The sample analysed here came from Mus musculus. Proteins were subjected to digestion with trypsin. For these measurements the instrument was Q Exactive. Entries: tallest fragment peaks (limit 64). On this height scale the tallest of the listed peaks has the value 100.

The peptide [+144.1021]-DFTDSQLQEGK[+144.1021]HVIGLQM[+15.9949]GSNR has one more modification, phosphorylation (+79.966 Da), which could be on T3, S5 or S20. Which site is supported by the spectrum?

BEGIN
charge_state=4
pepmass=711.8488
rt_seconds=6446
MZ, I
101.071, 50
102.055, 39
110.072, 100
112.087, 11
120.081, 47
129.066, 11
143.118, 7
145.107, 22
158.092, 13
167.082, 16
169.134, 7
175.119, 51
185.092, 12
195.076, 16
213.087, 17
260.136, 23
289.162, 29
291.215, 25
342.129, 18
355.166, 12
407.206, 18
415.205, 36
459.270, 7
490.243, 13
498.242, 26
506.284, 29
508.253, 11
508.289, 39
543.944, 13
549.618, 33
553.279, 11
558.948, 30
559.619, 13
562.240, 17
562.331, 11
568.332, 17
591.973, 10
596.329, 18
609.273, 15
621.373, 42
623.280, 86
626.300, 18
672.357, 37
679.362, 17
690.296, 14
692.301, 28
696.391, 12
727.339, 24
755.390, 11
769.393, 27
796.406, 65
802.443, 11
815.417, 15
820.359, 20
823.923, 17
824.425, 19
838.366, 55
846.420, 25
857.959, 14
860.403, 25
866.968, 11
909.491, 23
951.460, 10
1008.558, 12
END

Assigned site S20: [+144.1021]-DFTDSQLQEGK[+144.1021]HVIGLQM[+15.9949]GS[+79.9663]NR. Take b12^3+ at 558.948, b11^2+ at 769.393 and b6 at 838.366: this evidence fits S20 and not S5. The signal assigned to b12^3+ at 558.948, b4 at 623.280 and b6 at 838.366 is compatible with S20 and not with T3.

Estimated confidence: almost certain, 99%
Annotation:
mz,ion
101.071,Imm-Q
102.055,Imm-E
110.072,Imm-H
112.087,Imm-R-NH3
120.081,Imm-F
158.092,y1-NH3
175.119,y1
260.136,b1
289.162,y2
407.206,b2
415.205,y4-H3PO4
459.270,internal EGK[+144.1021]
490.243,b3-H2O
508.253,b3
558.948,b12^3+
562.240,y5-H3PO4
591.973,b13^3+
596.329,internal EGK[+144.1021]H
623.280,b4
690.296,y6-H3PO4
692.301,b5-H2O
769.393,b11^2+
820.359,b6-H2O
838.366,b6
860.403,y8-H3PO4
951.460,b7